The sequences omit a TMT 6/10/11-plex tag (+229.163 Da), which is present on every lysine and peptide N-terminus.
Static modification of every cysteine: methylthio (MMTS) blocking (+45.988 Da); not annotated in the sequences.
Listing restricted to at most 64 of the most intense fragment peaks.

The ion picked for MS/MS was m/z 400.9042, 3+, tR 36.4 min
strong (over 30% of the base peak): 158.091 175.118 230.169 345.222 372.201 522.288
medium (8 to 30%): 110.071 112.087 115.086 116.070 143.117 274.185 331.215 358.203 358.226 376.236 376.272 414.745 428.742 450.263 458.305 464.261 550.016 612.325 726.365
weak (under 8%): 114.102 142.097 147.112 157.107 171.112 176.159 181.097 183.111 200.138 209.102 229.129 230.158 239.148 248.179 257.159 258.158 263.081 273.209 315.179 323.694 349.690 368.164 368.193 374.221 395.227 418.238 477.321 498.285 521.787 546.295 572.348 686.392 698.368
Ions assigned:
* 175.118 = y1 +R
* 274.185 = y2 +V
* 345.222 = y3 +A
* 458.305 = y4 +I
* 572.348 = y5 +N
* 686.392 = y6 +N
* 258.158 = b2^2 +ER
* 315.179 = b3^2 +N
* 372.201 = b4^2 +N
* 428.742 = b5^2 +I
* 464.261 = b6^2 +A
* 157.107 = y1-H2O
* 158.091 = y1-NH3
* 257.159 = y2-NH3
* 498.285 = b2-NH3
* 612.325 = b3-NH3
* 726.365 = b4-NH3
* 331.215 = a1
* 395.227 = p-NH3^3
* 143.117 = AV-CO internal
* 171.112 = AV internal
* 112.087 = imm(R-NH3)
* 230.169 = tag ion
Sequence: ERNNIAVR
P(correct): 0.99
Chemical formula: C47[13C]4H90N17[15N]O15
Precursor error: -2.5 ppm
Bonds covered: 6 of 7
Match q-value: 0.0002

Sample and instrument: The study covers Mus musculus and Rattus norvegicus. Proteins digested with trypsin, TMT 10-plex labelled, pooled, high-pH RP fractionated; biotinylated (formerly S-nitrosated) peptides enriched by avidin affinity; nano-LC C18 on Orbitrap, data-dependent CID MS/MS. Digestion: trypsin. Instrument for these spectra: Q Exactive HF.